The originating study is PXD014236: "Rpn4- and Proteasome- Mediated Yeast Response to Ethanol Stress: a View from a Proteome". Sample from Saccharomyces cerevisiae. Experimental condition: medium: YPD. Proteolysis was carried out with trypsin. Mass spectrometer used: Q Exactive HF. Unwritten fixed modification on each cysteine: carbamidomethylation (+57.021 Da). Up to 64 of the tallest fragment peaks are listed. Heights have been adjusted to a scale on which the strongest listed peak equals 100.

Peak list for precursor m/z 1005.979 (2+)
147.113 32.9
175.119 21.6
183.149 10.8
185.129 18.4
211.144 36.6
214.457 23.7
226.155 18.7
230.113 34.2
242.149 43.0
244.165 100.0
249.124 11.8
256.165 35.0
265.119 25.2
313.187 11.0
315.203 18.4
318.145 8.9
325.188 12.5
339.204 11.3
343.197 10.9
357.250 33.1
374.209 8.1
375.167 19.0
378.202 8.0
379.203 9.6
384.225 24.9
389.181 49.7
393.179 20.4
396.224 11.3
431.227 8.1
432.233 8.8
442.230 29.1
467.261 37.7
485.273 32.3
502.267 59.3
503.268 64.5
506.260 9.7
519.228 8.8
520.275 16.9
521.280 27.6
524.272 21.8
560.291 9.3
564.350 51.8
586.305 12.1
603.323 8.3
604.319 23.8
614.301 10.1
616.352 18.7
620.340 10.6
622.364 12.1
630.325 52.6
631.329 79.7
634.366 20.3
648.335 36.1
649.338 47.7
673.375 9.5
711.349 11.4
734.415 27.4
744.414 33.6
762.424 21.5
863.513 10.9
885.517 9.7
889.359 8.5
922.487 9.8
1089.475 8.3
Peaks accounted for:
m/z 147.113: y1
m/z 506.260: y4-H2O
m/z 524.272: y4
m/z 620.340: y5-NH3
m/z 734.415: y6
m/z 889.359: b9
m/z 922.487: y8
m/z 1089.475: b11
First choice: KGDEESGADTVTSPITFEK
Estimated probability: 90%
Not ruled out: none close
Modifications: none; Calculated monoisotopic mass: 2009.9429 Da; Share of listed intensity explained: 8%; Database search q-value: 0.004; Source protein: Glutamine sensor PIB2 (PIB2, P53191); Position in protein: 41-59; Organism: Saccharomyces cerevisiae; Neutral mass: 2009.943 Da; Order not fixed by the main ion series: K1-D9, T10-V11, T12-S13, P14-I15, T16-E18